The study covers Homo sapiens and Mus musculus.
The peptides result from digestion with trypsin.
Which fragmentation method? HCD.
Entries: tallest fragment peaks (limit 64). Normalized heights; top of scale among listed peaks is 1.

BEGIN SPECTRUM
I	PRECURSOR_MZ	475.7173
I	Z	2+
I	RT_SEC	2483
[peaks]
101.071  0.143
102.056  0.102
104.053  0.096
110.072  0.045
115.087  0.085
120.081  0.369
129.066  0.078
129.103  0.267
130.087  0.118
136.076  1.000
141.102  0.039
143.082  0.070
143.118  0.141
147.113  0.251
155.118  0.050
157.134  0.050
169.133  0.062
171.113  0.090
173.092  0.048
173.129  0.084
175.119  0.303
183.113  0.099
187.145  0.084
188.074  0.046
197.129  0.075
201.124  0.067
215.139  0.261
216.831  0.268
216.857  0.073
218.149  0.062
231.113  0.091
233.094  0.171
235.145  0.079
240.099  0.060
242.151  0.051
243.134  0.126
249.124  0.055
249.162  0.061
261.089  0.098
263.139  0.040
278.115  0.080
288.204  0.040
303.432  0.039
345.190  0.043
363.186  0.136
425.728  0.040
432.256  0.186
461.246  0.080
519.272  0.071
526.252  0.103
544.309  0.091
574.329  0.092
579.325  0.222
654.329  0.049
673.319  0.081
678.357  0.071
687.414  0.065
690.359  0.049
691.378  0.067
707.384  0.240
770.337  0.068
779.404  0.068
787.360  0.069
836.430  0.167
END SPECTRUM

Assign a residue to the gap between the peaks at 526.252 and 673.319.
The spacing comes out at 147.067. That corresponds to phenylalanine (F), residue mass 147.068.

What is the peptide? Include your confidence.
{"YNFYSEK": "99%"}

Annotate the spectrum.
imm. Y 136.076 | imm. F 120.081 | y(1)-H2O 129.103 | y(1) 147.113 | y(3) 363.186 | y(1)-NH3 130.087 | y(4) 526.252 | imm. E 102.056 | b(2)-NH3 261.089 | y(5) 673.319 | b(2) 278.115 | y(6) 787.360 | y(6)-NH3 770.337

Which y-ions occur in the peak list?
y1, y3, y4, y5 and y6.

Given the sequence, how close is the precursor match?
m/z calculated: 475.7164. Resulting error: +2.0 ppm.